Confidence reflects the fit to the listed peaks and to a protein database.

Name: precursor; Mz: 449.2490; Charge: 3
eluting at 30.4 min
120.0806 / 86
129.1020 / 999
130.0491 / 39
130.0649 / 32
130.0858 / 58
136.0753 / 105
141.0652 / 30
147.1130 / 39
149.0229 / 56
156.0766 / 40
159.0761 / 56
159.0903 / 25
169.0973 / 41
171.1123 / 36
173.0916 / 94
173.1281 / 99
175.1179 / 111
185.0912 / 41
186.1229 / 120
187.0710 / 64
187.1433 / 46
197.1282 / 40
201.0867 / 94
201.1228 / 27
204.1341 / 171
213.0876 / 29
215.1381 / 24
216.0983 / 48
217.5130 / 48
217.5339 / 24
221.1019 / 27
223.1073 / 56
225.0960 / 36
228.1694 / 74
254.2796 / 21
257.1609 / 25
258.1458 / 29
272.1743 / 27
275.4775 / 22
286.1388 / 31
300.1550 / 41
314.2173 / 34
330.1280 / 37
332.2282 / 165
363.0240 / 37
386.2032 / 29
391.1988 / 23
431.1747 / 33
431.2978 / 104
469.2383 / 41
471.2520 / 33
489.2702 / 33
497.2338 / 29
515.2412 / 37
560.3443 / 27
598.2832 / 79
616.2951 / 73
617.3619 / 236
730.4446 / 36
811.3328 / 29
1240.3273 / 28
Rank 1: GKAEETLGEVKGK [near certain]
Molecular formula: C57H100N16O21
Mass error: +0.2 ppm
Bonds covered: 11 of 12
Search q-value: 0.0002
Source protein: LEA domain protein (ALT_1639, A0AAN5YR63)
Protein positions: 110-122
Observed mass: 1344.725 Da
Matched peaks: 120.0806 (b3-H2O^2+) | 129.1020 (y1-H2O) | 130.0858 (y1-NH3) | 147.1130 (y1) | 169.0973 (b2-NH3) | 185.0912 (b4-NH3^2+) | 186.1229 (b2) | 204.1341 (y2) | 257.1609 (b3) | 286.1388 (int. GEV) | 300.1550 (int. LGE) | 314.2173 (y3-H2O) | 330.1280 (int. AEE) | 332.2282 (y3) | 386.2032 (b4) | 431.1747 (int. AEET) | 431.2978 (y4) | 497.2338 (b5-H2O) | 515.2412 (b5) | 560.3443 (y5) | 598.2832 (b6-H2O) | 616.2951 (b6) | 617.3619 (y6) | 730.4446 (y7)

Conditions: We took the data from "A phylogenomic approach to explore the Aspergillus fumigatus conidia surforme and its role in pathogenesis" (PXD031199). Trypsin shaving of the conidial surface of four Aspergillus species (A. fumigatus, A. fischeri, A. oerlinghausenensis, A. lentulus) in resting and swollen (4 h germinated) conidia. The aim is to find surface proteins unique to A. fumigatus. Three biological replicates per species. Sample details: material: conidial surface peptides (trypsin shaving); medium: potato dextrose agar. Proteolysis: trypsin. Analysis was carried out on Q Exactive HF.